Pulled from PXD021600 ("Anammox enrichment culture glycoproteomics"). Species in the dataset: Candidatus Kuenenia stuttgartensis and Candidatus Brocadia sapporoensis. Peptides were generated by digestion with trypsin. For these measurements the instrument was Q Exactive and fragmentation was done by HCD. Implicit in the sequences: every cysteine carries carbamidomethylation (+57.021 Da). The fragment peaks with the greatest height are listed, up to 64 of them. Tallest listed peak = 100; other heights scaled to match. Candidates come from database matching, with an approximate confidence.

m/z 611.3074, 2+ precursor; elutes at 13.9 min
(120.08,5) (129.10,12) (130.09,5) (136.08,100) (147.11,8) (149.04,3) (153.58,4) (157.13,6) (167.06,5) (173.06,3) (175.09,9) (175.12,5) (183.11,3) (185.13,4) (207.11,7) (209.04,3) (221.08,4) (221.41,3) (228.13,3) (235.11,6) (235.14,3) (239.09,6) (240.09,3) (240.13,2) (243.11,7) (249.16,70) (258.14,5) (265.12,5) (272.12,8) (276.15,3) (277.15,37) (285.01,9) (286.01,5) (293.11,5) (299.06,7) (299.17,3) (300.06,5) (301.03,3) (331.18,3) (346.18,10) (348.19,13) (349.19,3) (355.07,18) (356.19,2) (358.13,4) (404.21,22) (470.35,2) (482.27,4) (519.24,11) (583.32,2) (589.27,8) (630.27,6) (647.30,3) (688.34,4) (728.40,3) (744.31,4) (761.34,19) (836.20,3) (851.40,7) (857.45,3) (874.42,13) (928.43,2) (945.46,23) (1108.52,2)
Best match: LYALNQDGAEK
Match confidence: 0.99
Modifications: none | Formula: C53H84N14O19 | Calculated mass: 1220.6037 Da | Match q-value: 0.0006 | Protein match: Cell surface protein (yxaL_3, A0A2C9CHV5) | Protein positions: 89-99 | Order not fixed by the main ion series: G8-A9
Fragment assignments:
(120.08,5)[n/a] (129.10,12)[y1-H2O] (130.09,5)[y1-NH3] (136.08,100)[imm Y] (147.11,8)[y1] (149.04,3)[n/a] (153.58,4)[n/a] (157.13,6)[int AL-CO] (167.06,5)[n/a] (173.06,3)[int DG] (175.09,9)[n/a] (175.12,5)[n/a] (183.11,3)[n/a] (185.13,4)[int AL] (207.11,7)[int YA-CO] (209.04,3)[n/a] (221.08,4)[n/a] (221.41,3)[n/a] (228.13,3)[int LN] (235.11,6)[int YA] (235.14,3)[n/a] (239.09,6)[n/a] (240.09,3)[n/a] (240.13,2)[n/a] (243.11,7)[int NQ] (249.16,70)[a2] (258.14,5)[y2-H2O] (265.12,5)[n/a] (272.12,8)[n/a] (276.15,3)[y2] (277.15,37)[b2] (285.01,9)[n/a] (286.01,5)[n/a] (293.11,5)[n/a] (299.06,7)[n/a] (299.17,3)[int ALN] (300.06,5)[n/a] (301.03,3)[n/a] (331.18,3)[n/a] (346.18,10)[n/a] (348.19,13)[b3] (349.19,3)[n/a] (355.07,18)[n/a] (356.19,2)[int LNQ] (358.13,4)[int NQD] (404.21,22)[y4] (470.35,2)[n/a] (482.27,4)[n/a] (519.24,11)[y5] (583.32,2)[n/a] (589.27,8)[n/a] (630.27,6)[y6-NH3] (647.30,3)[y6] (688.34,4)[n/a] (728.40,3)[n/a] (744.31,4)[y7-NH3] (761.34,19)[y7] (836.20,3)[n/a] (851.40,7)[n/a] (857.45,3)[n/a] (874.42,13)[y8] (928.43,2)[n/a] (945.46,23)[y9] (1108.52,2)[y10]